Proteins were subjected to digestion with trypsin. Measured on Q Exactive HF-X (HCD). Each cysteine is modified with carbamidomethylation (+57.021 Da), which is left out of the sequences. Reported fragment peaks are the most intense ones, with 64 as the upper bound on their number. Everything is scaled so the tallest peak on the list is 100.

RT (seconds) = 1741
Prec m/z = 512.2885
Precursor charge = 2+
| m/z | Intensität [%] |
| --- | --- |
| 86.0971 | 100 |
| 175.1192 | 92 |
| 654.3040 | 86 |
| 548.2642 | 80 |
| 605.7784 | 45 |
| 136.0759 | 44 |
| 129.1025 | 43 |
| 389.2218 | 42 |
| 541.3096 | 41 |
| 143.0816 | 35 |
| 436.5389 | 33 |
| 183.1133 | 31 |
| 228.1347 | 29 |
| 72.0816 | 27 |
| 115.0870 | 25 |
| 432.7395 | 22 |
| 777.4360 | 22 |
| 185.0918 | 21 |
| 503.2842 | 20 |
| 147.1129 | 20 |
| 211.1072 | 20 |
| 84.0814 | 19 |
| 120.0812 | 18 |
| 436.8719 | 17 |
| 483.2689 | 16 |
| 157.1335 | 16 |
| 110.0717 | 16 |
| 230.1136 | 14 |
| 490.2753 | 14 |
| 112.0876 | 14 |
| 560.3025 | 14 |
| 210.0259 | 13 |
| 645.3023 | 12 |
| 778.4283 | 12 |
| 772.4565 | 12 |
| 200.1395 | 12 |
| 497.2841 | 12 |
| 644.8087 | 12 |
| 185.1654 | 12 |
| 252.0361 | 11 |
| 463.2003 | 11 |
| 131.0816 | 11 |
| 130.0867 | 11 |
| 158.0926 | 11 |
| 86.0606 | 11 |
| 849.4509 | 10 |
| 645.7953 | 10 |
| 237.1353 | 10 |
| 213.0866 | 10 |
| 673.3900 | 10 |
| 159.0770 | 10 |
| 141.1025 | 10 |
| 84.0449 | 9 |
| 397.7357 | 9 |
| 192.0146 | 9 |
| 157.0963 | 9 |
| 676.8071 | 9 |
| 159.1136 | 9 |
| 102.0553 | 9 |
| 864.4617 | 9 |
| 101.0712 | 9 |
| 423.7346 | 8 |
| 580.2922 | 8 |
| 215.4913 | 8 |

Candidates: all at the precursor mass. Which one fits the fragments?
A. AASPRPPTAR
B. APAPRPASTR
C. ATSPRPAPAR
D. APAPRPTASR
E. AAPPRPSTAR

The peptide is AASPRPPTAR (A). b and y ions matched to peaks: 8 for A, 2 for B, 3 for C, 2 for D and 4 for E.

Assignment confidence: 98%
Peak labels:
175.1192  y1
389.2218  y7-NH3++
541.3096  y5
143.0816  b2
115.0870  a2
432.7395  y8-NH3++
777.4360  y7-NH3
503.2842  p-H2O++
483.2689  b5
230.1136  b3
112.0876  Imm-R-NH3
778.4283  b8
158.0926  y1-NH3
849.4509  b9
397.7357  y7++
864.4617  y8-NH3